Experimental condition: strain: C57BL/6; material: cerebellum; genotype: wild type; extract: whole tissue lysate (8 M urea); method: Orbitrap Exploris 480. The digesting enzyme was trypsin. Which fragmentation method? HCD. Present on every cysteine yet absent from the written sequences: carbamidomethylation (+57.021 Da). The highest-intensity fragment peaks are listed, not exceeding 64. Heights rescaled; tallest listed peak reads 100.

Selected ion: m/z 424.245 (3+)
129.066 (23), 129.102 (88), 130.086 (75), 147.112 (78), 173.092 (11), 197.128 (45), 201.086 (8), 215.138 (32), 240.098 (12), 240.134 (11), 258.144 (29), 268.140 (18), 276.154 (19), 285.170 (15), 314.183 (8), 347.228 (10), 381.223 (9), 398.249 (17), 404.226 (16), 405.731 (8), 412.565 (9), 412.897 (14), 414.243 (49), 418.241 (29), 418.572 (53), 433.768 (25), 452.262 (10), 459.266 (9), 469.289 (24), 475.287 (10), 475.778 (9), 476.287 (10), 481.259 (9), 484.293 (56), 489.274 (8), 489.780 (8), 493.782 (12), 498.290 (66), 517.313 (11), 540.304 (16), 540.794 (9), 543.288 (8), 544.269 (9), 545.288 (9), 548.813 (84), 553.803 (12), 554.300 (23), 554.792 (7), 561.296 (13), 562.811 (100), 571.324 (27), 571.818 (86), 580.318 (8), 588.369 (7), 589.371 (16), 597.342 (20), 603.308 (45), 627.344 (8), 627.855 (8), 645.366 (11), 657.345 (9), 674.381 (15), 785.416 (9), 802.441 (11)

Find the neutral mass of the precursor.
The value is 1269.713 Da, the product of (m/z − 1.00728) and 3.

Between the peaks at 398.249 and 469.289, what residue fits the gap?
With a residue mass of 71.037, alanine (A) matches the gap of 71.040.

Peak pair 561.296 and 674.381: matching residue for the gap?
A residue mass of 113.084, that of leucine or isoleucine (L/I), matches the observed gap of 113.085.

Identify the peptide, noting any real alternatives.
1. QRLAQIREEK: 0.99

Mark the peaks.
129.102 [y1-H2O]; 130.086 [y1-NH3]; 147.112 [y1]; 258.144 [y2-H2O]; 268.140 [b2-NH3]; 276.154 [y2]; 285.170 [b2]; 381.223 [b3-NH3]; 398.249 [b3]; 418.241 [precursor-H2O+++]; 418.572 [precursor-NH3+++]; 433.768 [b7++]; 452.262 [b4-NH3]; 469.289 [b4]; 489.780 [b8-NH3++]; 493.782 [y8++]; 498.290 [b8++]; 543.288 [y4-H2O]; 544.269 [y4-NH3]; 553.803 [b9-H2O++]; 554.300 [b9-NH3++]; 561.296 [y4]; 562.811 [b9++]; 580.318 [b5-NH3]; 597.342 [b5]; 674.381 [y5]; 785.416 [y6-NH3]; 802.441 [y6]